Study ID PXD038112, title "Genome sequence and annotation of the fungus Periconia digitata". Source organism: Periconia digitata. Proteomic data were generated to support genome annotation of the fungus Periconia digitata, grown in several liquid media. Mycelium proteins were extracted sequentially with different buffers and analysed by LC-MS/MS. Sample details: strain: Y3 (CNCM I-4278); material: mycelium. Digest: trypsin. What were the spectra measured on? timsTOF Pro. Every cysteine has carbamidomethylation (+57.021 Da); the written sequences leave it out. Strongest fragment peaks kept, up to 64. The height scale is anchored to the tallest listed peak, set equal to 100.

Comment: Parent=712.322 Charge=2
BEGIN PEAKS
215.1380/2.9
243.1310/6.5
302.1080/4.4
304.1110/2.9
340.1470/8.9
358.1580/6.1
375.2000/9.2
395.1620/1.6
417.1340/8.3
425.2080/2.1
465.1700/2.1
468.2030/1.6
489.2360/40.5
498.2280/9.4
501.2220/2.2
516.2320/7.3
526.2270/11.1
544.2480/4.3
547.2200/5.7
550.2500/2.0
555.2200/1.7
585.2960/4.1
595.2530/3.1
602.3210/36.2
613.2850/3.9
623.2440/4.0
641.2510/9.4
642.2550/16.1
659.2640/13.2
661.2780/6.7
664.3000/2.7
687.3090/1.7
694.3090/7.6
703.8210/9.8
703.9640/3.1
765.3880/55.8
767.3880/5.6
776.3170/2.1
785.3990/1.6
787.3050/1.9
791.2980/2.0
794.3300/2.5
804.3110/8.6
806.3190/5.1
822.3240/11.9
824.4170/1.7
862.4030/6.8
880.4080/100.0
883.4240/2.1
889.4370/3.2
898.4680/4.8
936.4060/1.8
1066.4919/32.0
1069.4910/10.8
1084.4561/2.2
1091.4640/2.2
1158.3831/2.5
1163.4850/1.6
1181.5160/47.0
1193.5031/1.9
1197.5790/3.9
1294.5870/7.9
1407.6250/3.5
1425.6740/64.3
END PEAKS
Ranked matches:
1. ELDWDYINAER, probability 99%
Modified residues: none; Molecular formula: C63H90N16O22; Calculated monoisotopic mass: 1422.6416 Da; Explained intensity: 68%; Source protein: Amino acid permease/ SLC12A domain-containing protein (PDIGIT_LOCUS15159, A0A9W4XSH6); Protein positions: 541-551; Precursor neutral mass: 1422.629 Da
Peaks accounted for: {"y3": 375.2000, "y4": 489.2360, "y5": 602.3210, "y6": 765.3880, "y7": 880.4080, "y8": 1066.4919, "y9": 1181.5160, "y10": 1294.5870, "b2": 243.1310, "b3": 358.1580, "b4": 544.2480, "b5": 659.2640, "b6": 822.3240, "y5-17": 585.2960, "y7-18": 862.4030, "y9-18": 1163.4850, "b3-18": 340.1470, "b4-18": 526.2270, "b5-18": 641.2510, "b6-18": 804.3110, "a2": 215.1380, "a6": 794.3300, "precursor-17^2": 703.8210, "internal-DWD": 417.1340, "internal-WDY": 465.1700}